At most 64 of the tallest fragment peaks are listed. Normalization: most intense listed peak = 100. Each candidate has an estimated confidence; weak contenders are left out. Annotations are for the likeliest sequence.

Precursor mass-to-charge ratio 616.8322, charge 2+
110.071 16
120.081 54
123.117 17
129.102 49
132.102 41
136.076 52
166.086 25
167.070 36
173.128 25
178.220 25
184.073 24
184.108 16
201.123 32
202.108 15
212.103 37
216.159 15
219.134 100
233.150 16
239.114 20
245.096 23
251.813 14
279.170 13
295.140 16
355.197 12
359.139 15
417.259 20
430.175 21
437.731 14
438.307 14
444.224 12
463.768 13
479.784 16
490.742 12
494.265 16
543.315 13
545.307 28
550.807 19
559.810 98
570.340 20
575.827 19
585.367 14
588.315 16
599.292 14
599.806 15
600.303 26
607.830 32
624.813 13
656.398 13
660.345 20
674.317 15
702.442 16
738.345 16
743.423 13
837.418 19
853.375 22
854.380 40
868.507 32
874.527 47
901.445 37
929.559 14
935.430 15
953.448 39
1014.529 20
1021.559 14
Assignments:
| m/z | ion |
|---|---|
| 132.102 | y1 |
| 184.108 | a2 |
| 201.123 | y2-H2O |
| 212.103 | b2 |
| 219.134 | y2 |
| 295.140 | b3-CH4SO |
| 359.139 | b3 |
| 430.175 | b4 |
| 550.807 | y10-H2O++ |
| 559.810 | y10++ |
| 607.830 | p-H2O++ |
| 674.317 | internal-PM(ox)ATEK |
| 702.442 | y6 |
| 874.527 | y8 |
| 901.445 | b8 |
| 1014.529 | b9 |
| 1021.559 | y9 |
Call: NPM(ox)ATEKLLSL
Confidence: 0.99
PTMs: oxidation on M3 | Chemical formula: C53H93N13O18S | Theoretical neutral mass: 1231.6482 Da | Precursor error: +1.3 ppm | Bonds covered: 8 of 10 | Source protein: Sister chromatid cohesion protein PDS5 homolog A (PDS5A, Q29RF7) | Precursor neutral mass: 1231.650 Da | Order taken from the database: E6-L8

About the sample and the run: The biological material was derived from Homo sapiens. The study maps HLA class I peptides presented by primary hepatocytes isolated from liver tissue of patients with HBV infection and/or hepatocellular carcinoma, to find HBV-derived and tumour-associated antigen peptides for immunotherapy. Hepatocytes from tumour-free and tumour tissues were isolated without perfusion, HLA-I complexes were immunoprecipitated, and the eluted peptides were identified by LC-MS/MS. Experimental condition: extract: HLA-I bound peptides (immunoprecipitation). No protease was used to prepare these peptides. Setup: Orbitrap Fusion Lumos, HCD.